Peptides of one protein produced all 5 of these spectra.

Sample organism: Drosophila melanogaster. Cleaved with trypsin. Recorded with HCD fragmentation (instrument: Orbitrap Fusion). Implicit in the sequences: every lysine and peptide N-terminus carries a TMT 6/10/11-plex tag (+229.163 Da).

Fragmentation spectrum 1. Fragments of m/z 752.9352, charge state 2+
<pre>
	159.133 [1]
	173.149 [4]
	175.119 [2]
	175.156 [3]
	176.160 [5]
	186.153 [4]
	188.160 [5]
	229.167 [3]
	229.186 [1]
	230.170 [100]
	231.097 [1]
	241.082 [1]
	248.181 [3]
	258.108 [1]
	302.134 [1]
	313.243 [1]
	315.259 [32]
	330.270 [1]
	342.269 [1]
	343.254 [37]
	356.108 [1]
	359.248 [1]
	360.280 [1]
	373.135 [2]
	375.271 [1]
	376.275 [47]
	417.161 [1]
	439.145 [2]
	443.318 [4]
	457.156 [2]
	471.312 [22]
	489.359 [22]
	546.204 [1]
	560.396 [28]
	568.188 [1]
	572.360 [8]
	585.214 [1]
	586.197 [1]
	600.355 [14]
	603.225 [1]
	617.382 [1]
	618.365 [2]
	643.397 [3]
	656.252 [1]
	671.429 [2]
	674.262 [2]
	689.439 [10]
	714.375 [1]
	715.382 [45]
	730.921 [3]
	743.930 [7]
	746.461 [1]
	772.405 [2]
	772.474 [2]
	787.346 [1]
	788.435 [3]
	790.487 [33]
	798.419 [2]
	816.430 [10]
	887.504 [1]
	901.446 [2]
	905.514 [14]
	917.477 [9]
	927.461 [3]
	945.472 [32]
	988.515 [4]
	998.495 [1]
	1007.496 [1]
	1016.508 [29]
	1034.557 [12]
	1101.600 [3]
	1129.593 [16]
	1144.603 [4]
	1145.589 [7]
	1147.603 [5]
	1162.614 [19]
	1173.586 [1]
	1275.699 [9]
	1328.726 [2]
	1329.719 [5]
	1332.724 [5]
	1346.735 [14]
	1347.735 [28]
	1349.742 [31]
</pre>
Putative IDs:
* IQEDTEALK, probability 99%
Peaks accounted for: {"230.170": "cleaved tag", "231.097": "int TE", "258.108": "int QE", "302.134": "int TEA", "315.259": "a1", "343.254": "b1", "359.248": "y1-NH3", "373.135": "int QED", "376.275": "y1", "417.161": "int DTEA", "443.318": "a2", "471.312": "b2", "489.359": "y2", "560.396": "y3", "572.360": "a3", "600.355": "b3", "671.429": "y4-H2O", "689.439": "y4", "715.382": "b4", "743.930": "precursor-H2O++", "772.474": "y5-H2O", "788.435": "a5", "790.487": "y5", "798.419": "b5-H2O", "816.430": "b5", "887.504": "y6-H2O", "905.514": "y6", "917.477": "a6", "927.461": "b6-H2O", "945.472": "b6", "988.515": "a7", "998.495": "b7-H2O", "1016.508": "b7", "1034.557": "y7", "1101.600": "a8", "1129.593": "b8", "1144.603": "y8-H2O", "1145.589": "y8-NH3", "1162.614": "y8"}

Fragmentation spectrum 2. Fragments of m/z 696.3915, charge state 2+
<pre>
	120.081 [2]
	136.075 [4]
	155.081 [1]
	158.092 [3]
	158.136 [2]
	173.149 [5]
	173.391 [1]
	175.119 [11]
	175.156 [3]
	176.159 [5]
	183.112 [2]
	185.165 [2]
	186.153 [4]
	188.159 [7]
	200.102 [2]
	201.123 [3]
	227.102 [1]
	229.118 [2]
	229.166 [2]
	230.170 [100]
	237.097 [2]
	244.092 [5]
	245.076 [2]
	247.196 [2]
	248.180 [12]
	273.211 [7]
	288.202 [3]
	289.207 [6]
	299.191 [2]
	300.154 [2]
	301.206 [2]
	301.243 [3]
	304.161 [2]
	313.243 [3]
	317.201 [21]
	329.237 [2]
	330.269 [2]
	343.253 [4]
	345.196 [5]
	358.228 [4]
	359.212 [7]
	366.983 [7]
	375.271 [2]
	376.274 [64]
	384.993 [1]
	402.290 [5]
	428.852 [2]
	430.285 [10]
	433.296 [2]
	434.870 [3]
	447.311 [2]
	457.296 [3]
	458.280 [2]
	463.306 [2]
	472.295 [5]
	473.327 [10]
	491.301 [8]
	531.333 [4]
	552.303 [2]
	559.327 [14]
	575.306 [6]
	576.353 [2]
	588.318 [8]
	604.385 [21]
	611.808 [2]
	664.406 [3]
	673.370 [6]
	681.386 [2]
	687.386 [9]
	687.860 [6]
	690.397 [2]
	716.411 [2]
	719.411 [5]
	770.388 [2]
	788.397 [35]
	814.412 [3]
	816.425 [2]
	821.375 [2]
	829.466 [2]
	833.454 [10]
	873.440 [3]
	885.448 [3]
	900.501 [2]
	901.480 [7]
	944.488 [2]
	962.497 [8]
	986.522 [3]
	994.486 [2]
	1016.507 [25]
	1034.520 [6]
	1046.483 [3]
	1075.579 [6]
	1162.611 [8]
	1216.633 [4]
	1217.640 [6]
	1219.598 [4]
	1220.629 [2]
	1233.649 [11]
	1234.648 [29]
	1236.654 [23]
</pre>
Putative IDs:
* SLENDLDK, probability 99%
Peaks accounted for: {"230.170": "cleaved tag", "289.207": "a1", "317.201": "b1", "376.274": "y1", "402.290": "a2", "430.285": "b2", "491.301": "y2", "531.333": "a3", "559.327": "b3", "604.385": "y3", "673.370": "b4", "687.386": "precursor-H2O++", "719.411": "y4", "770.388": "b5-H2O", "788.397": "b5", "816.425": "y5-NH3", "833.454": "y5", "901.480": "b6", "944.488": "y6-H2O", "962.497": "y6", "1016.507": "b7", "1075.579": "y7"}

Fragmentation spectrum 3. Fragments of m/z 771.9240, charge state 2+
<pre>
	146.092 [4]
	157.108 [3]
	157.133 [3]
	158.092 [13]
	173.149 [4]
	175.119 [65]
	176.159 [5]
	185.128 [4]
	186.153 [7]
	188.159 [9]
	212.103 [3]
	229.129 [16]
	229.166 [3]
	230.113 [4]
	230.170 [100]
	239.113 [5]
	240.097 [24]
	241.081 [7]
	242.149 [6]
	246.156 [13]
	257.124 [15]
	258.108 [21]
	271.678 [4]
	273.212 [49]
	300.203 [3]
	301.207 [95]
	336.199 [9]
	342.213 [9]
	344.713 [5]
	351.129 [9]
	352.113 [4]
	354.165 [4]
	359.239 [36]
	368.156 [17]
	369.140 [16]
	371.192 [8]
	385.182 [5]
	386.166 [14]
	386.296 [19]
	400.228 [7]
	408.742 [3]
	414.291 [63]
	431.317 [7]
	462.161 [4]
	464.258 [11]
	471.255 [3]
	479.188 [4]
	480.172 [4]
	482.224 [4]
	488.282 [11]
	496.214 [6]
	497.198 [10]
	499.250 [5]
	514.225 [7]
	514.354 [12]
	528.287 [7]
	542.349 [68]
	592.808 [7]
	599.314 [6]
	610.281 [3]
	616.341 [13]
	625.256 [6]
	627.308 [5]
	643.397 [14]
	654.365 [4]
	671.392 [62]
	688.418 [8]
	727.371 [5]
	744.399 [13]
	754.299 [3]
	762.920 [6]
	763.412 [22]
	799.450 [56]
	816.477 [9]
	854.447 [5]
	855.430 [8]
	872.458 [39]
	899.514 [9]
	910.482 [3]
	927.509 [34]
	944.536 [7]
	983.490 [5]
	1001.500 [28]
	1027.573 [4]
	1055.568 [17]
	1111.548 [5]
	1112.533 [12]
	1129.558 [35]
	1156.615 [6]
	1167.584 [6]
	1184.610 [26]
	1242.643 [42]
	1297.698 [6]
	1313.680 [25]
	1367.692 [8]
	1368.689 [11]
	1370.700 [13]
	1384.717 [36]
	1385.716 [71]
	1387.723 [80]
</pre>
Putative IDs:
* ALQEQQQELAR, probability 99%
Peaks accounted for: {"157.108": "y1-H2O", "157.133": "int LA-CO", "158.092": "y1-NH3", "175.119": "y1", "185.128": "int LA", "229.129": "y2-NH3", "230.113": "int QE-CO", "230.170": "cleaved tag", "240.097": "int QE-H2O", "242.149": "int LQ", "246.156": "y2", "257.124": "int QQ", "258.108": "int QE", "273.212": "a1", "301.207": "b1", "342.213": "y3-NH3", "359.239": "y3", "368.156": "int QEQ-H2O", "371.192": "int LQE", "385.182": "int QQQ", "386.166": "int QEQ", "386.296": "a2", "414.291": "b2", "471.255": "y4-NH3", "488.282": "y4", "499.250": "int LQEQ", "514.225": "int QEQQ", "514.354": "a3", "542.349": "b3", "599.314": "y5-NH3", "616.341": "y5", "643.397": "a4", "654.365": "b4-NH3", "671.392": "b4", "727.371": "y6-NH3", "744.399": "y6", "762.920": "precursor-H2O++", "763.412": "precursor-NH3++", "799.450": "b5", "854.447": "y7-H2O", "855.430": "y7-NH3", "872.458": "y7", "899.514": "a6", "910.482": "b6-NH3", "927.509": "b6", "983.490": "y8-H2O", "1001.500": "y8", "1027.573": "a7", "1055.568": "b7", "1111.548": "y9-H2O", "1112.533": "y9-NH3", "1129.558": "y9", "1156.615": "a8", "1167.584": "b8-NH3", "1184.610": "b8", "1242.643": "y10", "1297.698": "b9"}

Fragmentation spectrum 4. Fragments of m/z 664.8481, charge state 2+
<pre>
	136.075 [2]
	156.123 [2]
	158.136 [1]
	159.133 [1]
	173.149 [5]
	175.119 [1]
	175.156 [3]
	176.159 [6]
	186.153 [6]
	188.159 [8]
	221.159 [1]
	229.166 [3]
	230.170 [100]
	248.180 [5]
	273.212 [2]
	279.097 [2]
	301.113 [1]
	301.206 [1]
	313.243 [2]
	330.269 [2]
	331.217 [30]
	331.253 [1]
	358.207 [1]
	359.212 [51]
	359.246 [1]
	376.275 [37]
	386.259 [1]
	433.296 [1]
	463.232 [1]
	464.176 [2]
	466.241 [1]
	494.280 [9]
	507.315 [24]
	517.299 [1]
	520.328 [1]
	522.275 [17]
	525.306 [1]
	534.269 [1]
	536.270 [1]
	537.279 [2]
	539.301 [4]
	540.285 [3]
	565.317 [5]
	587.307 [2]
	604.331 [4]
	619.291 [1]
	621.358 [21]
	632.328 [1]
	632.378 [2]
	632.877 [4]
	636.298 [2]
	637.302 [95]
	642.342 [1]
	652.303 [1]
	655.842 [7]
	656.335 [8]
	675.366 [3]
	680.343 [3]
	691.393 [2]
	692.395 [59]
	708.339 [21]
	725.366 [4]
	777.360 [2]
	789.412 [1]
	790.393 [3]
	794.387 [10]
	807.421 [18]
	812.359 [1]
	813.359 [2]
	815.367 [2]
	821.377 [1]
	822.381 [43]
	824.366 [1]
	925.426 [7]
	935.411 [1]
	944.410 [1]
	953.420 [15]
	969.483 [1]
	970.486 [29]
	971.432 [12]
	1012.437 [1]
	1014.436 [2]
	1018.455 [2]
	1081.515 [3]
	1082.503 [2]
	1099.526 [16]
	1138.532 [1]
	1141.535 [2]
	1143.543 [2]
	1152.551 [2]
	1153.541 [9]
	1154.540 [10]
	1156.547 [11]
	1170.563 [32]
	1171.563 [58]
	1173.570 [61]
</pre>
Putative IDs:
* EYDANMK, probability 99%
Peaks accounted for: {"136.075": "imm Y", "230.170": "cleaved tag", "279.097": "int YD", "301.113": "int DAN", "331.217": "a1", "359.212": "b1", "359.246": "y1-NH3", "376.275": "y1", "464.176": "int YDAN", "494.280": "a2", "507.315": "y2", "522.275": "b2", "604.331": "y3-NH3", "619.291": "b3-H2O", "621.358": "y3", "637.302": "b3", "655.842": "precursor-H2O++", "656.335": "precursor-NH3++", "675.366": "y4-NH3", "680.343": "a4", "692.395": "y4", "708.339": "b4", "789.412": "y5-H2O", "790.393": "y5-NH3", "794.387": "a5", "807.421": "y5", "822.381": "b5", "925.426": "a6", "935.411": "b6-H2O", "953.420": "b6", "970.486": "y6"}

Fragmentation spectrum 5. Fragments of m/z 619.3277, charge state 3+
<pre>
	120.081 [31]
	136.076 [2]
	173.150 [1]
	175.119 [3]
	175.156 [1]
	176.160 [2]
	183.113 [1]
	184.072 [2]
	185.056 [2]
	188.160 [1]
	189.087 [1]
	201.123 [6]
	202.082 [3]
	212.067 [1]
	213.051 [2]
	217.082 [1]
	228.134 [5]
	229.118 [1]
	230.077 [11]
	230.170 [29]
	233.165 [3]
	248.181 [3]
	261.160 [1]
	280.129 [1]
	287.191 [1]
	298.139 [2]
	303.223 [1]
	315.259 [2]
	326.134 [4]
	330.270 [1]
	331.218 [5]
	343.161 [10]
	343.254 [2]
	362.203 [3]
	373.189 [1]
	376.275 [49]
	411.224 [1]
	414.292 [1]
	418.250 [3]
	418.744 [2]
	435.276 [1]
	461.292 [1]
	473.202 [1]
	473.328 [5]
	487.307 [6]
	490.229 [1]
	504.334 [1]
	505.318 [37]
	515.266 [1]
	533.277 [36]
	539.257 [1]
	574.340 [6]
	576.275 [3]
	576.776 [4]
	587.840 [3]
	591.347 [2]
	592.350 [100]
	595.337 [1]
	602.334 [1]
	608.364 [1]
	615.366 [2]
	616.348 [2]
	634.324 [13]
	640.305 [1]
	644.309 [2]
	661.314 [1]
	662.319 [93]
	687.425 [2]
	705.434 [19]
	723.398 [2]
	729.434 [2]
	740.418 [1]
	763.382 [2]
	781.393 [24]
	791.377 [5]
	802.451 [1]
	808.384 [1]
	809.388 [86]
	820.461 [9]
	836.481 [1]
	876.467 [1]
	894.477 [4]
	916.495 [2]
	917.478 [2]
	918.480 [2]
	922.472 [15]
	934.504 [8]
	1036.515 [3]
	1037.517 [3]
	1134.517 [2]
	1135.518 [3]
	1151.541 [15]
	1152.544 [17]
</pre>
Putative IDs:
* TSDEFLNDLSEK, probability 99%
Peaks accounted for: {"120.081": "imm F", "183.113": "int LS-H2O", "189.087": "int SE-CO", "201.123": "int LS", "202.082": "int ND-CO", "217.082": "int SE", "228.134": "int LN", "229.118": "int DL", "230.077": "int ND", "230.170": "cleaved tag", "233.165": "int FL-CO", "261.160": "int FL", "303.223": "a1", "331.218": "b1", "343.161": "int LND", "376.275": "y1", "418.250": "b2", "487.307": "y2-H2O", "490.229": "int FLND", "505.318": "y2", "515.266": "b3-H2O", "533.277": "b3", "574.340": "y3-H2O", "592.350": "y3", "634.324": "a4", "644.309": "b4-H2O", "662.319": "b4", "687.425": "y4-H2O", "705.434": "y4", "763.382": "y11++", "781.393": "a5", "791.377": "b5-H2O", "802.451": "y5-H2O", "809.388": "b5", "820.461": "y5", "894.477": "a6", "916.495": "y6-H2O", "917.478": "y6-NH3", "918.480": "y6-NH3 iso1", "922.472": "b6", "934.504": "y6", "1036.515": "b7", "1037.517": "b7 iso1", "1134.517": "b8-NH3", "1135.518": "b8-NH3 iso1", "1151.541": "b8", "1152.544": "b8 iso1"}

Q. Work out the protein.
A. Muscle-specific protein 300 kDa (Msp300, M9MRD1).